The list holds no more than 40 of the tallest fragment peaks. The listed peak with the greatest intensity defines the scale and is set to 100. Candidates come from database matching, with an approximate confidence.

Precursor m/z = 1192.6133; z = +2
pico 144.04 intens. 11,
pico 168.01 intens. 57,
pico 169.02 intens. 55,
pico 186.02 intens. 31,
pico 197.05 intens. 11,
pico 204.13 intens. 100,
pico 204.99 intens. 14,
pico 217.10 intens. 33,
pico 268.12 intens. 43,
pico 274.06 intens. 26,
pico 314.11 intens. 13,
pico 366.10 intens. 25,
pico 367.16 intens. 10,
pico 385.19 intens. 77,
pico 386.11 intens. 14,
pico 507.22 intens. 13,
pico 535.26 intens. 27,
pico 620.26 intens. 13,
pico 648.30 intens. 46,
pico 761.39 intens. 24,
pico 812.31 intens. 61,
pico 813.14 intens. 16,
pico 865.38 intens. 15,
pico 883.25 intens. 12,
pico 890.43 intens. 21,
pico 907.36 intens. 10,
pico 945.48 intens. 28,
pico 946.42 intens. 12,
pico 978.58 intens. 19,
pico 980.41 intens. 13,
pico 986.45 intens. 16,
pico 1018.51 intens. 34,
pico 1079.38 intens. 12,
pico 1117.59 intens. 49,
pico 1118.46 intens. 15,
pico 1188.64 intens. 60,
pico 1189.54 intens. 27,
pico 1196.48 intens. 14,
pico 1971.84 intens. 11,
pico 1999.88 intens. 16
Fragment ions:
mz,ion
217.10,y2
385.19,y4
1196.48,y12
812.31,y16^2
535.26,b4
648.30,b5
761.39,b6
890.43,b7
1018.51,b8
1117.59,b9
1188.64,b10
1999.88,b18
507.22,a4
620.26,a5
386.11,y4 13C
1118.46,b9 13C
1189.54,b10 13C
Leading candidate: AYYHLLEQVAPKGDEEGVPAVV, 90%
Mods: none
Formula: C109H166N26O34
Mass error: +2.5 ppm
Intensity explained: 49%
Cleavages seen: 9 of 21
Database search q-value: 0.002
Protein match: Plastin-2 (LCP1, P13796)
Protein positions: 298-319
Observed mass: 2383.212 Da
Residues whose order the peaks leave open: A1-H4, P11-V18, P19-A20

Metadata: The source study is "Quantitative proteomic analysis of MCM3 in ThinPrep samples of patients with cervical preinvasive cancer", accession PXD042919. Source organism: Homo sapiens. Conditions of this sample: material: cervical cytology cells (ThinPrep liquid-based sample); method: Orbitrap Fusion Lumos, DDA. Enzyme used for proteolysis: trypsin. Fragment tolerance: 0.5 m/z.